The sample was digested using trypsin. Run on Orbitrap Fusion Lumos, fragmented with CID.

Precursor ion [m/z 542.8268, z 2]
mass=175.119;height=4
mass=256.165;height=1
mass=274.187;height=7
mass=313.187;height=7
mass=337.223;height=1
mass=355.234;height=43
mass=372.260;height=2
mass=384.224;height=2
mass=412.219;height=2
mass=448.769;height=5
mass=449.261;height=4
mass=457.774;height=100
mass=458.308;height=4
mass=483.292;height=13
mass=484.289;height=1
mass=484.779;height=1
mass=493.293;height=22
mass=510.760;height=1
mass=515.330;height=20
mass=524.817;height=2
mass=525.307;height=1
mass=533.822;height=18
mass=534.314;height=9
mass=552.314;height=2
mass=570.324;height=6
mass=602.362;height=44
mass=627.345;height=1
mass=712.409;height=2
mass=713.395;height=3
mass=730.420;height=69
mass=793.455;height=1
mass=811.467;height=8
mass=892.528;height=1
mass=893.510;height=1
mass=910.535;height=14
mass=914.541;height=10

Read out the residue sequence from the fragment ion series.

The neutral mass of the precursor (m/z 542.8268, 2+) is 1083.639 Da.

y ions read from the C-terminal end; the starting point is water plus a proton (19.018):
y1 175.119: +156.101 = R
y2 274.187: +99.068 = V
y? 458.308: +184.121 = a mass that would fit A + L/I
y? 515.330: +57.022 = G
y? 602.362: +87.032 = S
y? 730.420: +128.058 = Q
y? 914.541: +184.121 = a mass that would fit A + L/I
From the last y ion to the intact peptide (MH+): 170.11 = a mass that would fit A + V, or G + L/I

The b-ion series, read from the N-terminus, with a start of 1.007 (one proton):
b? 355.234: +354.227 = an unresolved gap
b? 483.292: +128.058 = Q
b? 570.324: +87.032 = S
b? 627.345: +57.021 = G
b? 811.467: +184.122 = a mass that would fit A + L/I
b? 910.535: +99.068 = V
From the end of the b ladder to the whole peptide (MH+, less water): 156.10 = R

Reading, N- to C-terminus: [170.11][184.121]QSG[184.122]VR (unresolved stretches are given as masses).

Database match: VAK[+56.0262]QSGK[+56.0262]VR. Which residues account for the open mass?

VA accounts for the 170.11 gap (calc. 170.106).
K[+56.0262] accounts for the 184.121 gap (calc. 184.121).
K[+56.0262] accounts for the 184.122 gap (calc. 184.121).
Total: 1083.640 Da calculated, 1083.639 Da from the precursor.

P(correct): 0.90
Identified fragments: 175.119 = y1; 274.187 = y2; 458.308 = y3; 515.330 = y4; 602.362 = y5; 730.420 = y6; 914.541 = y7; 457.774 = y7(2+); 493.293 = y8(2+); 355.234 = b3; 483.292 = b4; 570.324 = b5; 627.345 = b6; 811.467 = b7; 910.535 = b8; 712.409 = y6-18; 713.395 = y6-17; 448.769 = y7-18(2+); 449.261 = y7-17(2+); 484.289 = y8-18(2+); 484.779 = y8-17(2+); 337.223 = b3-18; 552.314 = b5-18; 793.455 = b7-18; 892.528 = b8-18; 893.510 = b8-17; 533.822 = precursor-18(2+); 534.314 = precursor-17(2+); 256.165 = int AK[+56.0262]; 313.187 = int K[+56.0262]Q; 384.224 = int AK[+56.0262]Q